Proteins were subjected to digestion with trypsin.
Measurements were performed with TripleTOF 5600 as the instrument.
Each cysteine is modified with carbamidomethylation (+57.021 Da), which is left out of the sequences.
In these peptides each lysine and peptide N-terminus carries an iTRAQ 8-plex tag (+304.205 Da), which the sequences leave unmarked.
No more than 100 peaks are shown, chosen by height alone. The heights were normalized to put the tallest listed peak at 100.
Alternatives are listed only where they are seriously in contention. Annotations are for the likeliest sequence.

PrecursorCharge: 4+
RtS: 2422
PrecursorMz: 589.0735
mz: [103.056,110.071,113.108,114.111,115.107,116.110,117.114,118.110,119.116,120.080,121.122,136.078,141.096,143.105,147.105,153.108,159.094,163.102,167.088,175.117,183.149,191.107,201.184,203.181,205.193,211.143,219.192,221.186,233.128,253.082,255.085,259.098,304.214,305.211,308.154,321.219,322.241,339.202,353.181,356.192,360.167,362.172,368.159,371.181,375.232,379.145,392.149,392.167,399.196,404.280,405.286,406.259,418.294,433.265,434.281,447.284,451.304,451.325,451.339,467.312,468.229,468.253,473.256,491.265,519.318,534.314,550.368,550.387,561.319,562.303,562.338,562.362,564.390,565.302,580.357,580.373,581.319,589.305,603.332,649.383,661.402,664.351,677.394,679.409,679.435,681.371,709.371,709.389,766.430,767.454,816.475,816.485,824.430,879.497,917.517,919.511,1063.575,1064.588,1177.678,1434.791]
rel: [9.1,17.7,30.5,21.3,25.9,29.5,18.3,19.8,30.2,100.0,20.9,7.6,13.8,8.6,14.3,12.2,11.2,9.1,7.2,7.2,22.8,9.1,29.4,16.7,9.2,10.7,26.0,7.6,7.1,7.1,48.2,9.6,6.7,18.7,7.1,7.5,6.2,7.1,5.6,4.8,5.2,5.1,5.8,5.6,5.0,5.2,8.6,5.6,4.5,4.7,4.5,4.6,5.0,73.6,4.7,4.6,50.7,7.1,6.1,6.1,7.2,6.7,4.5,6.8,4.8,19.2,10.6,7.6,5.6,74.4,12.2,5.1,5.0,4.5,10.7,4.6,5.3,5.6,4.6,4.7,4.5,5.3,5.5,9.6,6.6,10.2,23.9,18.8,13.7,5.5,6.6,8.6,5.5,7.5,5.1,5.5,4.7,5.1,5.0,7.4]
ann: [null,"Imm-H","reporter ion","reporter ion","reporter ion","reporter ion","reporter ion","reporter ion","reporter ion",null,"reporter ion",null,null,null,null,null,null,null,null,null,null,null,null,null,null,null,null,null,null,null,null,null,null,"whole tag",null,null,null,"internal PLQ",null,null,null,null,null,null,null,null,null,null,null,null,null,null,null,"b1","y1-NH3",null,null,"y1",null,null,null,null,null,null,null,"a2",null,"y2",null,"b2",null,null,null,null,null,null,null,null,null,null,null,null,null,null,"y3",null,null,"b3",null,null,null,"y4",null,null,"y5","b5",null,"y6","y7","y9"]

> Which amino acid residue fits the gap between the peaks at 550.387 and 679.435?
For a gap of 129.048, the match is glutamate (E), with residue mass 129.043.

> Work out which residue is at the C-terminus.
That is lysine (K).

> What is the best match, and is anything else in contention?
QEFPLQELFTHEVK [0.99]

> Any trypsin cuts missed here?
Missed sites: 0.

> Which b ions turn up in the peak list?
b1, b2, b3 and b5.

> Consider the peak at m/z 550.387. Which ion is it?
That peak, m/z 550.387, is y2: the last 2 residues (VK), charge 1+.